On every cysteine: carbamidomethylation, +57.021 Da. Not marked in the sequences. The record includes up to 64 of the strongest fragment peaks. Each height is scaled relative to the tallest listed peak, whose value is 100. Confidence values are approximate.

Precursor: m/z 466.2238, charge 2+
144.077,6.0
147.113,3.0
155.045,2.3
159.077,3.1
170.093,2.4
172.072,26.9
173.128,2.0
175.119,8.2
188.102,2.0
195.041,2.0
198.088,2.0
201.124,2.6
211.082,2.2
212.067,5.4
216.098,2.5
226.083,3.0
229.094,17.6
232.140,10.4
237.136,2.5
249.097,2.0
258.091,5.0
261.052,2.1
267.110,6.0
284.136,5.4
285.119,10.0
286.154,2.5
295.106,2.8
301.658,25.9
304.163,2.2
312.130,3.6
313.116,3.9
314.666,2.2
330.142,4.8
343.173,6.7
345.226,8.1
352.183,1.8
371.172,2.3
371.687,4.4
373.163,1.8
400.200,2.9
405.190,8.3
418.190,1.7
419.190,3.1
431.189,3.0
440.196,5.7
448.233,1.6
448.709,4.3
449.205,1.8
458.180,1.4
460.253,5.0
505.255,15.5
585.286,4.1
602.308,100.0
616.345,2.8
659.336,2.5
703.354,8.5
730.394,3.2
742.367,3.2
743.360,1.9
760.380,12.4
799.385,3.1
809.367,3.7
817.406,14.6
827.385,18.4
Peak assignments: 175.119 y1 | 232.140 y2 | 345.226 y3 | 505.255 y4 | 602.308 y5 | 301.658 y5^2 | 703.354 y6 | 352.183 y6^2 | 760.380 y7 | 817.406 y8 | 172.072 b2 | 229.094 b3 | 330.142 b4 | 585.286 y5-17 | 343.173 y6-18^2 | 742.367 y7-18 | 743.360 y7-17 | 371.687 y7-18^2 | 799.385 y8-18 | 400.200 y8-18^2 | 155.045 b2-17 | 211.082 b3-18 | 212.067 b3-17 | 312.130 b4-18 | 313.116 b4-17 | 144.077 a2 | 159.077 GT internal | 198.088 GGT-18 internal | 216.098 GGT internal | 258.091 PC internal | 371.172 PCL internal
Leading candidate: NGGTPCLGR, high
Modified residues: only the fixed ones; Chemical formula: C36H62N14O13S; Calculated monoisotopic mass: 930.4341 Da; Precursor mass error: -1.2 ppm; Explained intensity: 72%; Protein match: Complement component C8 alpha chain (C8a, Q8K182); Organism: Mus musculus

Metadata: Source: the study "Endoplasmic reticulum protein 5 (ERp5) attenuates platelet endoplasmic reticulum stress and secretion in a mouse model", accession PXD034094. The sample under study is from Mus musculus. Sample details: genotype: wild type; material: platelet releasate; treatment: thrombin 0.5 U/ml; time: 5 min; sex: male. The proteins had been digested by trypsin. The instrument in this experiment was Q Exactive HF; ions were fragmented by HCD.